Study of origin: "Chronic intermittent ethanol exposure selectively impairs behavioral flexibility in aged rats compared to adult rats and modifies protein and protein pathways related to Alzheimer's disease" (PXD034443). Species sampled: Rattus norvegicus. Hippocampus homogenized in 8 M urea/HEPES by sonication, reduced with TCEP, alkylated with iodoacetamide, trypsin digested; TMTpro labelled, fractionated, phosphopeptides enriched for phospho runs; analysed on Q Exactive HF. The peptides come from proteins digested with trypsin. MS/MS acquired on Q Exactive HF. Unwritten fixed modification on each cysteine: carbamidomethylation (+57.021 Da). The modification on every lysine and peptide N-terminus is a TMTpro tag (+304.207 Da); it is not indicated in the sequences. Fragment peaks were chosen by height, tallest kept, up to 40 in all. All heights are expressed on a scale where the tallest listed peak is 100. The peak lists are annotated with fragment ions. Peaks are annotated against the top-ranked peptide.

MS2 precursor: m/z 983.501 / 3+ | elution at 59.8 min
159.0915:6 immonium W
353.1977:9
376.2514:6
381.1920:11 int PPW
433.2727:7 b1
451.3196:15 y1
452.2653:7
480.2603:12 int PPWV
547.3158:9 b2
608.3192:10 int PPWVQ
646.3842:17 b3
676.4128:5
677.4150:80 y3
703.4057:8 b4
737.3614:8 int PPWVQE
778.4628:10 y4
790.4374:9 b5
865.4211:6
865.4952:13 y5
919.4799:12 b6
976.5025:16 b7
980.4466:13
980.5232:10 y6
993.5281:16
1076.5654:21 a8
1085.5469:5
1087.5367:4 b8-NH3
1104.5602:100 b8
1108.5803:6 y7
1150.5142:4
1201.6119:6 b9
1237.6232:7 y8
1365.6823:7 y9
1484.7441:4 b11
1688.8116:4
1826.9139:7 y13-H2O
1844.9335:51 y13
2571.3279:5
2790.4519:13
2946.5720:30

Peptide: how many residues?
Residues: 21.

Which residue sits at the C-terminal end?
K, lysine.

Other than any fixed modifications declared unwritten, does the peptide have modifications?
No reportable modification.

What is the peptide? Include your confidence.
QNVGSEGQPPWVQEQDSTPEK
Assignment confidence: 0.99

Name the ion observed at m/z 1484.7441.
The peak at m/z 1484.7441 is b11: the first 11 residues (QNVGSEGQPPW), charge 1+.

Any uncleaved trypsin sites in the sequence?
No missed cleavages.

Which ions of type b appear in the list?
b1, b2, b3, b4, b5, b6, b7, b8, b9 and b11.